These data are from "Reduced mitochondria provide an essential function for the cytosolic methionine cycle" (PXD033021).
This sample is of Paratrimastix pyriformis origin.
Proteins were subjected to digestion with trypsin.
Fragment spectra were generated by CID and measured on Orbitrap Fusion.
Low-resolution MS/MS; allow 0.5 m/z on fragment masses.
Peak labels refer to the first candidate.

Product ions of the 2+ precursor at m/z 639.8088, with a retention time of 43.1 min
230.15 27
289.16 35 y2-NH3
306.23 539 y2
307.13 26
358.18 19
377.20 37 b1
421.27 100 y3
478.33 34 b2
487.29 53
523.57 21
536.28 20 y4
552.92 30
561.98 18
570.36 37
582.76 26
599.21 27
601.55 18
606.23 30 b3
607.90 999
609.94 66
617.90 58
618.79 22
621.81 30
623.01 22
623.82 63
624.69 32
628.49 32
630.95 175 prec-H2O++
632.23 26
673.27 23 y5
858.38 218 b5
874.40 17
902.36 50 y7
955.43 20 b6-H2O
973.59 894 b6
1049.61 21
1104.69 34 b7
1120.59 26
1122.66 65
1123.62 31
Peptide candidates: {"(+229.16)-FTQHDDMR": 0.99}
Mods: a TMT 6/10/11-plex tag on the N-terminus; Theoretical neutral mass: 1277.6026 Da; Bonds covered: 7 of 7; From protein: 6-deoxyerythronolide-B synthase EryA1 (PAPYR_2110, A0ABQ8UUU9); Taxon: Paratrimastix pyriformis; Order taken from the database: none